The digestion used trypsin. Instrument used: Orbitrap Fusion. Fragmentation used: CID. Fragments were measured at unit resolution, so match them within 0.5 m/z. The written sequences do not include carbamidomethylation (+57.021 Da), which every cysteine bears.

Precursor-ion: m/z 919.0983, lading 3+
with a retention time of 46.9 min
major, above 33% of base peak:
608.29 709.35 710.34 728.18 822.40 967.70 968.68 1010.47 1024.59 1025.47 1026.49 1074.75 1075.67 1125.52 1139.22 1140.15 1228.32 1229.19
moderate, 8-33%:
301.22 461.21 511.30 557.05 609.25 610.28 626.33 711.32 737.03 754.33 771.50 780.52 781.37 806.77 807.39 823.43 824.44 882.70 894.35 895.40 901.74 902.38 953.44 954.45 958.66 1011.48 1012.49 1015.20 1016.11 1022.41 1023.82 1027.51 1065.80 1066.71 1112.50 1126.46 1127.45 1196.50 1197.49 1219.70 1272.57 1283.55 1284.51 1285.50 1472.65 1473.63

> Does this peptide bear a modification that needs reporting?
None to report.

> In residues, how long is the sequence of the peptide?
26 residues.

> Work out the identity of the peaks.
301.22 → y3 +GPK
461.21 → y4 +C
608.29 → y5 +F
709.35 → y6 +T
822.40 → y7 +L
953.44 → y8 +M
1010.47 → y9 +G
1125.52 → y10 +D
1196.50 → y11 +A
1283.55 → y12 +S
511.30 → b5
626.33 → b6 +D
754.33 → b7 +Q
1025.47 → b10 +SAL
1112.50 → b11 +S
1272.57 → b12 +C
1472.65 → b14 +SL
737.03 → b14^2+
780.52 → b15^2+ +S
902.38 → b18^2+ +ADG
967.70 → b19^2+ +M
1023.82 → b20^2+ +L
1074.75 → b21^2+ +T
1228.32 → b23^2+ +FC
894.35 → b9-H2O
895.40 → b9-NH3
771.50 → b15-H2O^2+
1015.20 → b20-H2O^2+
1139.22 → b22-H2O^2+
1065.80 → y20^2+ or b21-H2O^2+
609.25 → y5 13C
710.34 → y6 13C
823.43 → y7 13C
954.45 → y8 13C
1011.48 → y9 13C
1026.49 → b10 13C
1126.46 → y10 13C
1197.49 → y11 13C
1284.51 → y12 13C
1473.63 → b14 13C

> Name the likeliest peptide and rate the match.
LPSNVDQSALSCSLSADGMLTFCGPK
P(correct): 0.99
Other contenders: none in contention